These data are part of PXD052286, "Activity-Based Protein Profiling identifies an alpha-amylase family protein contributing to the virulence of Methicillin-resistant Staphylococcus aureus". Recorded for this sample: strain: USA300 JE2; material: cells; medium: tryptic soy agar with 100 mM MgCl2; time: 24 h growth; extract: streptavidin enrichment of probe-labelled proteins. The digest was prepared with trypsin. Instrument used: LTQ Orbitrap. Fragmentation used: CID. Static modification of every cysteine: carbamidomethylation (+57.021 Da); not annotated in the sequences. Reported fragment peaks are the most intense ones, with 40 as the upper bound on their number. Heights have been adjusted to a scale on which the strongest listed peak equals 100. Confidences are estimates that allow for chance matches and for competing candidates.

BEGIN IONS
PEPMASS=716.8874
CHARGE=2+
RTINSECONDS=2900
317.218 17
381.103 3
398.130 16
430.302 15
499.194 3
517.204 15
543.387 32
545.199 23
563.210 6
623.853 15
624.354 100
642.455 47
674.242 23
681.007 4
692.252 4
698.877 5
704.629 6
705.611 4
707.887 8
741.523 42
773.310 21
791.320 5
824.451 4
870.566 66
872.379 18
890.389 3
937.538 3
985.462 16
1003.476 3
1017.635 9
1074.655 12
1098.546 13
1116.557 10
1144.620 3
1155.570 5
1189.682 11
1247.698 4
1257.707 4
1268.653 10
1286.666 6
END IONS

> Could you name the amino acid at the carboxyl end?
K = lysine.

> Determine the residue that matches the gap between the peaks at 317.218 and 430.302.
The distance between the peaks is 113.084, which fits the residue mass of leucine or isoleucine (L/I), 113.084.

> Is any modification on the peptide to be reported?
No modifications to list.

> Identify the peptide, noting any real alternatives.
ENDGFEVVLLGIK
Conf.: almost certain

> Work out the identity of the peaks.
317.218: y3
398.130: b4-H2O
430.302: y4
543.387: y5
545.199: b5-H2O
563.210: b5
642.455: y6
674.242: b6-H2O
692.252: b6
707.887: parent-H2O 2+
741.523: y7
773.310: b7-H2O
791.320: b7
870.566: y8
872.379: b8-H2O
890.389: b8
985.462: b9-H2O
1003.476: b9
1017.635: y9
1074.655: y10
1098.546: b10-H2O
1116.557: b10
1155.570: b11-H2O
1189.682: y11
1268.653: b12-H2O
1286.666: b12

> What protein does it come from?
Aminoacyltransferase FemB (femB, P0A0A8), residues 35 to 47; it is shared, with other genes numbering 2.

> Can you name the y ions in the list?
y3, y4, y5, y6, y7, y8, y9, y10 and y11.